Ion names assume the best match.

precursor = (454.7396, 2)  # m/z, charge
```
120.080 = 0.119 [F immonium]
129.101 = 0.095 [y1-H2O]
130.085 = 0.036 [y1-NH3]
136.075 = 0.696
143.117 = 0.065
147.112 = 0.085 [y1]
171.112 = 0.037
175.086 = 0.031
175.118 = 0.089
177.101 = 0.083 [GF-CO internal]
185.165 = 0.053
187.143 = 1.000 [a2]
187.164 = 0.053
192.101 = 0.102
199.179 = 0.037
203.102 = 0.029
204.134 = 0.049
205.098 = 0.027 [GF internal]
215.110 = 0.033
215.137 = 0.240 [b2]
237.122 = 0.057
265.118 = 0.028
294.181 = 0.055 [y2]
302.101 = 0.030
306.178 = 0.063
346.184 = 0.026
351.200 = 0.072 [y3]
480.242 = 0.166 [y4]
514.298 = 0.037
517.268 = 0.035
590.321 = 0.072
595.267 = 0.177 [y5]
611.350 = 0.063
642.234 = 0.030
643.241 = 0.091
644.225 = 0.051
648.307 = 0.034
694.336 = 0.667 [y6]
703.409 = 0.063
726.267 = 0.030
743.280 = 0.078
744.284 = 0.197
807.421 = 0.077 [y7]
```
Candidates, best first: {"TLVDEGFK": "99%"}
Theoretical neutral mass: 907.4651 Da; Mass error: -0.5 ppm; Precursor neutral mass: 907.465 Da

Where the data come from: Digestion protease: trypsin. The fragmentation method was HCD, and the measurements were made on Orbitrap Exploris 480.